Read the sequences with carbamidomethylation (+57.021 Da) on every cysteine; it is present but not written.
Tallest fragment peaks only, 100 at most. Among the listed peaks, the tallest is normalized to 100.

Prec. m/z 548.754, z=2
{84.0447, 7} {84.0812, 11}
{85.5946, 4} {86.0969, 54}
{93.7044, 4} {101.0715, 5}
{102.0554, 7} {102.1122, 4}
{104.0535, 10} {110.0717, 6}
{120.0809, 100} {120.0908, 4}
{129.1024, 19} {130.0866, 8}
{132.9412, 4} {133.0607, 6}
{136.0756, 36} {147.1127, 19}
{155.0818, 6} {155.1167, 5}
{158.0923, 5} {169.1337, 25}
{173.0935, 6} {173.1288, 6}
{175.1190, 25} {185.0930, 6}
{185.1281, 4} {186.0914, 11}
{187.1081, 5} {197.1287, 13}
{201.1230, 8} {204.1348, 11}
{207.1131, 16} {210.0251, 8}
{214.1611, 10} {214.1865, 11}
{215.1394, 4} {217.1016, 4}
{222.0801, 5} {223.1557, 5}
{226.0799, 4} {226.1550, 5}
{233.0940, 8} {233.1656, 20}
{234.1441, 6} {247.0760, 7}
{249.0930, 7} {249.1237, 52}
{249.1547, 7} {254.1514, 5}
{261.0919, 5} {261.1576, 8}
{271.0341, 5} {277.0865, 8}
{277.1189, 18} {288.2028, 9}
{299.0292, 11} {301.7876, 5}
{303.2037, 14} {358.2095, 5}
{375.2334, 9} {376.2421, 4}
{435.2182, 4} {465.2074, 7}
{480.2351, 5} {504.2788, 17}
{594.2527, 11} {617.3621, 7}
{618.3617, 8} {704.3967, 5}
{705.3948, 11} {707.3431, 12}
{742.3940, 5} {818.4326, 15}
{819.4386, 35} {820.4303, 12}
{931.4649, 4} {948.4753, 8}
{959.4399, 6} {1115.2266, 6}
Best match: M[Oxidation]ELLECASK [high, 99%]
Chemical formula: C44H77N11O17S2; Calculated mass: 1095.4940 Da; Share of listed intensity explained: 22%; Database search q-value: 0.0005; Protein match: Retinoschisin (Rs1, Q9Z1L4); Location: 214-222; Observed mass: 1095.493 Da; Stretches of unproven order: M1-E2, C6-A7
Ions assigned: y1 147.1127 | y2 234.1441 | y4 465.2074 | y5 594.2527 | y6 707.3431 | y7 820.4303 | b2 277.0865 | y1-H2O 129.1024 | y1-NH3 130.0866 | y8-H2O 931.4649 | a2 249.0930 | E-H2O immonium 84.0447 | K-NH3 immonium 84.0812 | L/I immonium 86.0969 | E immonium 102.0554 | M immonium 104.0535

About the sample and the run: Organisms in this study: Bos taurus and Mus musculus. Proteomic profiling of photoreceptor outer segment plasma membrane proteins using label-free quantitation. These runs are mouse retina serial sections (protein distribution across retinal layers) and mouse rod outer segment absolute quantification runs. Sample conditions: material: retina serial section; section number: 4. The sample was digested using trypsin. Acquisition: HCD on Q Exactive HF.